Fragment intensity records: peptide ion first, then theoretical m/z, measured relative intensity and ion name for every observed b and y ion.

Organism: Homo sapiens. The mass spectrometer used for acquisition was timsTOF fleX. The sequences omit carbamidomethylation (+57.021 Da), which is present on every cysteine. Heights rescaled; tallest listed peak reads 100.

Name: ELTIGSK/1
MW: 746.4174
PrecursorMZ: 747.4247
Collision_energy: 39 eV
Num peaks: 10
234.145 23 y2+
243.134 37 b2+
291.166 35 y3+
344.182 28 b3+
404.250 100 y4+
457.266 37 b4+
505.298 67 y5+
514.287 36 b5+
601.319 21 b6+
618.382 32 y6+

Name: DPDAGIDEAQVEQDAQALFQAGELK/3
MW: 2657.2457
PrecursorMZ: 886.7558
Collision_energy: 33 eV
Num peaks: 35
260.197 33 y2+
328.114 16 b3+
389.239 21 y3+
399.151 27 b4+
446.261 49 y4+
456.173 24 b5+
488.777 35 y9++
517.298 55 y5+
552.806 29 y10++
569.257 35 b6+
588.325 51 y11++
645.357 100 y6+
645.838 47 y12++
684.284 18 b7+
709.867 22 y13++
774.389 24 y14++
792.425 93 y7+
813.326 32 b8+
884.363 52 b9+
887.952 31 y16++
905.509 76 y8+
976.546 99 y9+
987.992 27 y18++
1012.422 48 b10+
1045.505 20 y19++
1104.605 41 y10+
1111.490 25 b11+
1130.558 34 y21++
1175.642 12 y11+
1240.533 8 b12+
1290.669 8 y12+
1368.591 14 b13+
1418.727 4 y13+
1483.618 14 b14+
1554.655 9 b15+

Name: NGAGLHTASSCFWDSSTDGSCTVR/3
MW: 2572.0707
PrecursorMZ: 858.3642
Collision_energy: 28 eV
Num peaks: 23
535.233 37 y10++
535.266 26 y4+
622.298 21 y5+
679.319 25 y6+
685.786 100 y12++
695.304 39 b13++
752.817 37 b14++
759.320 58 y13++
794.346 47 y7+
796.333 50 b15++
839.335 22 y14++
890.373 49 b17++
895.394 56 y8+
947.887 27 b18++
976.397 52 b19++
982.426 32 y9+
1019.913 16 b20++
1056.453 37 b11+
1069.458 61 y10+
1080.939 23 y19++
1099.929 20 b21++
1184.485 27 y11+
1203.521 35 b12+

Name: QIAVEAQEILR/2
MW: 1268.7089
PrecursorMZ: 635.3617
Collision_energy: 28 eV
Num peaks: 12
242.150 60 b2+
288.203 42 y2+
313.187 73 b3+
412.255 18 b4+
530.330 19 y4+
612.335 31 b6+
658.388 61 y5+
729.425 100 y6+
858.468 26 y7+
957.536 35 y8+
1028.573 58 y9+
1141.658 37 y10+

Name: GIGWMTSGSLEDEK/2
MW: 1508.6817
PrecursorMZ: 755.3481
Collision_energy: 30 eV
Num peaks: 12
414.214 46 b4+
520.225 66 y4+
545.254 45 b5+
633.309 100 y5+
646.302 72 b6+
733.334 22 b7+
777.362 55 y7+
864.395 40 y8+
877.387 73 b9+
965.442 88 y9+
1096.483 31 y10+
1339.583 81 y12+

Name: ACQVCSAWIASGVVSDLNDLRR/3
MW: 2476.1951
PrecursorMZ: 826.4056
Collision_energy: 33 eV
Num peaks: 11
360.134 37 b3+
459.202 100 b4+
619.233 36 b5+
701.376 33 y13++
777.302 7 b7+
850.958 60 y15++
886.476 72 y16++
929.992 40 y17++
1010.007 76 y18++
1059.542 69 y19++
1123.571 40 y20++

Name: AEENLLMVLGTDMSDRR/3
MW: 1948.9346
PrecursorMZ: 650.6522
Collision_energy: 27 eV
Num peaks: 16
330.130 47 b3+
331.220 62 y2+
444.173 73 b4+
469.211 84 y8++
525.753 61 y9++
533.279 50 y4+
557.257 45 b5+
575.288 66 y10++
640.808 89 y11++
697.350 88 y12++
753.892 43 y13++
810.913 72 y14++
875.435 100 y15++
900.450 36 b8+
1013.534 16 b9+
1149.568 35 y10+

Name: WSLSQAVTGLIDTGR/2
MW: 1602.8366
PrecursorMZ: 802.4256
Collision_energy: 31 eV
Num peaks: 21
274.119 66 b2+
333.188 84 y3+
387.203 65 b3+
448.215 49 y4+
474.235 10 b4+
561.299 61 y5+
602.293 75 b5+
673.330 58 b6+
674.383 98 y6+
731.405 11 y7+
772.399 29 b7+
832.452 29 y8+
873.446 9 b8+
931.521 100 y9+
1002.558 27 y10+
1043.552 52 b10+
1130.616 99 y11+
1156.636 9 b11+
1217.648 55 y12+
1271.663 19 b12+
1417.765 11 y14+

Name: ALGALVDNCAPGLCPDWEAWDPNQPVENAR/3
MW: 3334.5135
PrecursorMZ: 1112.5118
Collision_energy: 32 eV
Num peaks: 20
246.156 53 y2+
360.199 46 y3+
512.762 100 y9++
525.340 22 b6+
570.276 67 y10++
663.315 77 y11++
685.363 45 y6+
698.834 69 y12++
962.435 17 y16++
985.477 42 b10+
1024.517 42 y9+
1042.450 55 y17++
1098.992 50 y18++
1139.544 33 y10+
1139.551 73 b12+
1176.029 9 y20++
1211.548 26 y21++
1325.623 33 y11+
1348.584 7 y23++
1412.666 7 b14+

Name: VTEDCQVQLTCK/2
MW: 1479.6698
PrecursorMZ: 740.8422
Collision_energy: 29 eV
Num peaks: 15
201.123 38 b2+
307.143 54 y2+
408.191 55 y3+
445.193 62 b4+
521.275 51 y4+
605.224 68 b5+
649.334 84 y5+
748.402 46 y6+
876.461 22 y7+
960.409 8 b8+
1036.491 100 y8+
1073.493 71 b9+
1151.518 32 y9+
1174.541 8 b10+
1280.561 18 y10+

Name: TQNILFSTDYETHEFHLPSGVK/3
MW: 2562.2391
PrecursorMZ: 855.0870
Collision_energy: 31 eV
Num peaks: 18
230.114 89 b2+
344.156 39 b3+
457.241 100 b4+
487.287 21 y5+
570.325 35 b5+
626.328 44 y11++
690.849 61 y12++
717.393 45 b6+
737.430 19 y7+
880.418 78 y15++
884.499 36 y8+
923.934 16 y16++
982.445 26 b16++
997.468 51 y17++
1020.500 42 b9+
1054.010 54 y18++
1110.552 9 y19++
1167.574 64 y20++

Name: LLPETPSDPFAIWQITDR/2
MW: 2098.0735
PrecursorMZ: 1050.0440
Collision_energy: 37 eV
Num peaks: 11
227.175 45 b2+
290.146 45 y2+
391.194 46 y3+
504.278 89 y4+
554.318 47 b5+
818.416 100 y6+
853.430 46 b8+
1097.551 10 b10+
1246.658 40 y10+
1281.672 33 b12+
1545.770 8 y13+

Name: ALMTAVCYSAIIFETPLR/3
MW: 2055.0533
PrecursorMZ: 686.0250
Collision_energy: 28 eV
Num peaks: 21
316.169 31 b3+
381.711 51 y6++
438.253 49 y7++
486.303 70 y4+
488.254 25 b5+
587.322 52 b6+
615.346 33 y5+
747.353 25 b7+
762.414 100 y6+
784.911 31 y13++
870.953 37 y15++
875.499 57 y7+
910.416 28 b8+
988.583 27 y8+
1059.620 14 y9+
1068.485 27 b10+
1146.652 6 y10+
1181.569 33 b11+
1294.653 25 b12+
1309.715 22 y11+
1469.746 27 y12+